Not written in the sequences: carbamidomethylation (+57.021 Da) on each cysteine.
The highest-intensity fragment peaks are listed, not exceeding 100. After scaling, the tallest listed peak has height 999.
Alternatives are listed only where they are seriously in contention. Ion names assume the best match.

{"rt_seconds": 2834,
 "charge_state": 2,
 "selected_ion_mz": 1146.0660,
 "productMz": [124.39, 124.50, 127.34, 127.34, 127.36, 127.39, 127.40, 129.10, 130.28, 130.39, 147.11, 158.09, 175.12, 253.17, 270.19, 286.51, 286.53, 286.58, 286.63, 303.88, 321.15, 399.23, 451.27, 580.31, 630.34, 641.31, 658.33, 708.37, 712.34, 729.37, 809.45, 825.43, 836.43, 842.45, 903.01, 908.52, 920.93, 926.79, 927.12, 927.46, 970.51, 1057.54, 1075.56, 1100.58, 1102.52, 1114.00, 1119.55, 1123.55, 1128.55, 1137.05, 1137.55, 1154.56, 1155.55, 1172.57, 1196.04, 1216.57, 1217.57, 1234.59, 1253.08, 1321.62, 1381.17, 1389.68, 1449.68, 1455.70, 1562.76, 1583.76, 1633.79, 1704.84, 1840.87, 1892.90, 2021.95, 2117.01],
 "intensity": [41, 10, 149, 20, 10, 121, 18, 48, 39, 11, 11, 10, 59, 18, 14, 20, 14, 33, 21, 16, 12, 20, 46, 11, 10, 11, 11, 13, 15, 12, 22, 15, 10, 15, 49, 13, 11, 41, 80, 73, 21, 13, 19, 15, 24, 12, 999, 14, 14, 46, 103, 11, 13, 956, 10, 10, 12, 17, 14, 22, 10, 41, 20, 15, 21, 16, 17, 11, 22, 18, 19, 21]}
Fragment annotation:
- y1-NH3, 158.09
- y1, 175.12
- b2-NH3, 253.17
- b2, 270.19
- y2-NH3, 321.15
- b3, 399.23
- y3, 451.27
- y4, 580.31
- a6, 630.34
- b6-NH3, 641.31
- b6, 658.33
- y5, 708.37
- b7-NH3, 712.34
- b7, 729.37
- b8-NH3, 825.43
- y6, 836.43
- b8, 842.45
- b16++, 920.93
- b9, 970.51
- b10, 1057.54
- y8-NH3, 1102.52
- y8, 1119.55
- precursor-H2O++, 1137.05
- precursor-NH3++, 1137.55
- b11-H2O, 1154.56
- b11-NH3, 1155.55
- b11, 1172.57
- y9-H2O, 1216.57
- y9-NH3, 1217.57
- y9, 1234.59
- y10, 1321.62
- y11, 1449.68
- b13, 1455.70
- y12, 1562.76
- b14, 1583.76
- y13, 1633.79
- y14, 1704.84
- b16, 1840.87
- y16, 1892.90
- y17, 2021.95
- b18, 2117.01
First choice: IREGMAALQSDPWQQELYR [firm, 99%]
Mods: none
Mass error: +0.4 ppm
Bonds covered: 14 of 18
Protein: Very long-chain specific acyl-CoA dehydrogenase, mitochondrial (ACADVL, P49748)
Species: Homo sapiens
Observed mass: 2290.117 Da

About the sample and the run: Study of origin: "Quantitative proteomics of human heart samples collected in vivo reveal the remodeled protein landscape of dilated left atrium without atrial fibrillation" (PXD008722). Sample: Homo sapiens. Experimental condition: material: right atrium biopsy; clinical group: mitral valve regurgitation; fraction: 9. The proteins were cleaved with trypsin. The mass spectrometer used was Q Exactive, with HCD as the fragmentation method.